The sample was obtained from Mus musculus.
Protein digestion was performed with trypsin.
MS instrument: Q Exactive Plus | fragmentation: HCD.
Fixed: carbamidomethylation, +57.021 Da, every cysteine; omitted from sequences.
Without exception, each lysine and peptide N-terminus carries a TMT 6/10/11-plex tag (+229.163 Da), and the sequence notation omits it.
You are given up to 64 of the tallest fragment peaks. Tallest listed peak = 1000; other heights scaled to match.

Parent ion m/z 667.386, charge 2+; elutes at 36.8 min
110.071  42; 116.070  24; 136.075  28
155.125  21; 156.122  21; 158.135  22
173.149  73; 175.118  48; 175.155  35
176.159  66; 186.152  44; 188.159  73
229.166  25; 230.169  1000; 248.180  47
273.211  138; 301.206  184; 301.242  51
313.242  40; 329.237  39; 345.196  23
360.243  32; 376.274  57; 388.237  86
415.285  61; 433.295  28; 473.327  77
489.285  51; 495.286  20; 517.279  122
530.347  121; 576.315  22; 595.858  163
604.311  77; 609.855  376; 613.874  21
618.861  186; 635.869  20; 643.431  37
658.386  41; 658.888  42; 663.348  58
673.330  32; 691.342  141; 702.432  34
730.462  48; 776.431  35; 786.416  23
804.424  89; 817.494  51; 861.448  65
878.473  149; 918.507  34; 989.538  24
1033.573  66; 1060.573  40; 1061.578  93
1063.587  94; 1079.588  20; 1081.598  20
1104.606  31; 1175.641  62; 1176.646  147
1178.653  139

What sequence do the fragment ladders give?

At charge 2+, a precursor m/z of 667.386 gives a neutral mass of 1332.757 Da.

y series | from C-terminus | start H2O + H+ (19.018):
y1 116.070: +97.052 = P
y2 473.327: +357.257 = K(+229.16)
y3 530.347: +57.020 = G
y4 643.431: +113.084 = L/I
y5 730.462: +87.031 = S
y6 817.494: +87.032 = S
y8 1033.573: +216.079 = tentatively D + T, or E + S, order unknown
Gap between the last y ion and the whole peptide (MH+): 300.19 = A with the terminal +229.16

Stepping through the b ions from the N-terminus, beginning from a proton (1.007):
b1 301.206: +300.199 = A with the terminal +229.16
b2 388.237: +87.031 = S
b3 517.279: +129.042 = E
b4 604.311: +87.032 = S
b5 691.342: +87.031 = S
b6 804.424: +113.082 = L/I
b7 861.448: +57.024 = G
The last b ion falls 454.31 short of MH+ minus water, which corresponds to tentatively K(+229.16) + P, order unknown

We match the spectrum to ASESSLGKP, calculated mass 1332.765 Da. These steps cannot tell L from I.

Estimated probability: 99%
Assigned peaks:
- 116.070: y1
- 230.169: whole tag
- 273.211: a1
- 301.206: b1
- 360.243: a2
- 388.237: b2
- 473.327: y2
- 489.285: a3
- 517.279: b3
- 530.347: y3
- 576.315: a4
- 604.311: b4
- 609.855: b8^2
- 643.431: y4
- 658.386: p-H2O^2
- 658.888: p-H2O^2 iso1
- 663.348: a5
- 673.330: b5-H2O
- 691.342: b5
- 730.462: y5
- 776.431: a6
- 786.416: b6-H2O
- 804.424: b6
- 817.494: y6
- 861.448: b7
- 1033.573: y8